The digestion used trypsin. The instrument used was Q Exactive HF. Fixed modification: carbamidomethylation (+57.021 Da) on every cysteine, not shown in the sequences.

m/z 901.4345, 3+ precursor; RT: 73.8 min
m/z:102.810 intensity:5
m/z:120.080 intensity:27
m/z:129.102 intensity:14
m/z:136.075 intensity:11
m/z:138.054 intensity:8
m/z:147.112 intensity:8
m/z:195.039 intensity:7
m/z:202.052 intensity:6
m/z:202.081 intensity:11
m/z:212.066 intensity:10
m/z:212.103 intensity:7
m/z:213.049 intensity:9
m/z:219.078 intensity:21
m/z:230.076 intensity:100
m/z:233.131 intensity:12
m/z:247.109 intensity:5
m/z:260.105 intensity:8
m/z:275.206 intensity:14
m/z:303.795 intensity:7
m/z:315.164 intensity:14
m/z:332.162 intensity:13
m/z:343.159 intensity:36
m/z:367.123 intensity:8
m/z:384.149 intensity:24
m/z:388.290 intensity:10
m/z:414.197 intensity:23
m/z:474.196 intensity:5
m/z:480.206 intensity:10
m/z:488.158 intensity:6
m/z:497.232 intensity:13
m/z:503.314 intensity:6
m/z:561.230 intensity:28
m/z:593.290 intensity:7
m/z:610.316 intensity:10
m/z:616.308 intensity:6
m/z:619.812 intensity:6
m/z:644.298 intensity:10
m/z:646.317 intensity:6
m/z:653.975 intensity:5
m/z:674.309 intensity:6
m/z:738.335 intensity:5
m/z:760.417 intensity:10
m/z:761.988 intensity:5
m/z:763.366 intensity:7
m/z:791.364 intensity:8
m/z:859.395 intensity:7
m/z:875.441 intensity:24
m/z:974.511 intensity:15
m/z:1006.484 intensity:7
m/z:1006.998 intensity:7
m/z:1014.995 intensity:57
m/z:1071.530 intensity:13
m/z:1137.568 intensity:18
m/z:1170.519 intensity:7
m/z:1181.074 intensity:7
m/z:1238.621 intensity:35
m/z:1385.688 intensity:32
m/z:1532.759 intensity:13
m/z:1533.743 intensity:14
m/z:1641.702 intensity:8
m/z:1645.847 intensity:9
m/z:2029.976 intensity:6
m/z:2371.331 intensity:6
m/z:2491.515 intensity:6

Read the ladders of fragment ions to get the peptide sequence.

The uncharged mass of the precursor at m/z 901.4345 (3+) is 2701.282 Da.

From the C-terminus, the y series, with water plus one proton (19.018) as its origin:
y1 147.112: +128.094 = K
y2 275.206: +128.094 = K
y3 388.290: +113.084 = L/I
y4 503.314: +115.024 = D
y6 760.417: +257.103 = a gap that could be A + W, or C(+57.02) + P, or E + Q
y7 875.441: +115.024 = D
y8 974.511: +99.070 = V
y9 1137.568: +163.057 = Y
y10 1238.621: +101.053 = T
y11 1385.688: +147.067 = F
y12 1532.759: +147.071 = F
y13 1645.847: +113.088 = L/I
The gap from the last y ion to the whole peptide (MH+) is 1056.44, which corresponds to unidentified residues

b series (read from the N-terminus; start 1.007, a proton):
b2 230.076: +229.069 = a gap that could be D + N
b3 343.159: +113.083 = L/I
b4 414.197: +71.038 = A
b5 561.230: +147.033 = M(+15.99)
b6 674.309: +113.079 = L/I

Given the precursor mass, the b ion at 674.309 and the y ion at 1645.847 break bonds that are 383.14 apart: unidentified residues

These steps get as far as [229.069 Da]LAM[Oxidation]L[383.14 Da]LFFTYVD[257.103 Da]DLKK, leaving the gaps open. L is written for L/I.

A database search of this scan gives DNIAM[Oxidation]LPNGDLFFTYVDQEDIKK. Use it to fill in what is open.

- DN: calculated 229.070, observed 229.069
- PNGD: calculated 383.144, observed 383.14
- QE: calculated 257.101, observed 257.103
Calculated mass 2701.295 Da; observed 2701.282 Da.

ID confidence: 90%
Annotation: 120.080 immonium F | 129.102 y1-H2O+ | 136.075 immonium Y | 147.112 y1+ | 202.081 a2+ | 212.066 b2-H2O+ | 212.103 internal PN | 213.049 b2-NH3+ | 219.078 internal AM[Oxidation] | 230.076 b2+ | 275.206 y2+ | 315.164 a3+ | 332.162 internal IAM[Oxidation] | 343.159 b3+ | 384.149 internal PNGD | 388.290 y3+ | 414.197 b4+ | 488.158 internal DQED | 497.232 b5-CH4SO+ | 503.314 y4+ | 561.230 b5+ | 610.316 b6-CH4SO+ | 619.812 y10++ | 644.298 internal PNGDLF | 646.317 a6+ | 674.309 b6+ | 760.417 y6+ | 875.441 y7+ | 974.511 y8+ | 1006.484 y17-NH3++ | 1014.995 y17++ | 1071.530 y18++ | 1137.568 y9+ | 1238.621 y10+ | 1385.688 y11+ | 1532.759 y12+ | 1645.847 y13+